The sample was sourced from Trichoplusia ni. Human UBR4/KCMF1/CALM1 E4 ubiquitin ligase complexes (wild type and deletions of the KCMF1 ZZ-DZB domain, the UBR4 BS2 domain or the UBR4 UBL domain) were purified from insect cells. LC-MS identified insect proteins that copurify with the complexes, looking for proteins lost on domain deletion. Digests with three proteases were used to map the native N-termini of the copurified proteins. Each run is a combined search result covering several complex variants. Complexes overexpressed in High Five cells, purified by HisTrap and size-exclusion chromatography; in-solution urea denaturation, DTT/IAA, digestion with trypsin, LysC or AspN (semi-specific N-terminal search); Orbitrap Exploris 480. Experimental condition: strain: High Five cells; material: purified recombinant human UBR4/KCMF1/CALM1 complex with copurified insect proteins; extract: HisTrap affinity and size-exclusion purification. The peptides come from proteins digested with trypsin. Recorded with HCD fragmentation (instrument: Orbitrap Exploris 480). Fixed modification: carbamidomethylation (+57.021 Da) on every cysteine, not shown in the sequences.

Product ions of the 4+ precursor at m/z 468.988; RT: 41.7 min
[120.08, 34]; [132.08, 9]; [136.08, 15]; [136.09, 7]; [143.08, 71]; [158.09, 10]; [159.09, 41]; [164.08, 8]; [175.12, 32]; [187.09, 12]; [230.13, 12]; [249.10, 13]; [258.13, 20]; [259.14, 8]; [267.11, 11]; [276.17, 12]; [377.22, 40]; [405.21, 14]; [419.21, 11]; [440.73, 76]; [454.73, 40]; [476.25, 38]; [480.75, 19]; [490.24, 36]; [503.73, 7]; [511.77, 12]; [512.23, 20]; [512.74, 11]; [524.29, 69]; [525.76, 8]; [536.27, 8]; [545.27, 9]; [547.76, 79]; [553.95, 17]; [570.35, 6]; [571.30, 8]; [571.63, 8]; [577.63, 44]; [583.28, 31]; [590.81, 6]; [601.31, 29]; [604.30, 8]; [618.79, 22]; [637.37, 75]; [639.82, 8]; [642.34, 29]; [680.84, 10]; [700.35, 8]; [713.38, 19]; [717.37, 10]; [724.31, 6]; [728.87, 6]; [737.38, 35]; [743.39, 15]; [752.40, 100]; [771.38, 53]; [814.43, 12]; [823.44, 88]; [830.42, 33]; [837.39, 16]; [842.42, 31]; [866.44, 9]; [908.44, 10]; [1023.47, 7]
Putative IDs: {"AAAWIRDEHADLFTTR": 0.99}
Theoretical neutral mass: 1871.9278 Da | Intensity explained: 56% | Bonds covered: 14 of 15 | Neutral mass: 1871.923 Da
Ions assigned: 752.40 -> y(6), 823.44 -> y(7), 637.37 -> y(5), 143.08 -> b(2), 524.29 -> y(4), 577.63 -> y(14)+++, 159.09 -> immonium W, 377.22 -> y(3), 737.38 -> y(12)++, 120.08 -> immonium F, 830.42 -> y(13)++, 175.12 -> y(1), 601.31 -> y(15)+++, 618.79 -> b(11)++, 258.13 -> internal-AW, 480.75 -> y(8)++, 553.95 -> y(13)+++, 249.10 -> internal-EH-H2O, 230.13 -> internal-AW-CO, 276.17 -> y(2), 267.11 -> internal-EH, 158.09 -> y(1)-NH3, 680.84 -> y(11)++, 545.27 -> y(9)++, 571.30 -> internal-WIRD, 259.14 -> y(2)-NH3, 536.27 -> y(9)-H2O++, 525.76 -> b(9)++, 728.87 -> y(12)-NH3++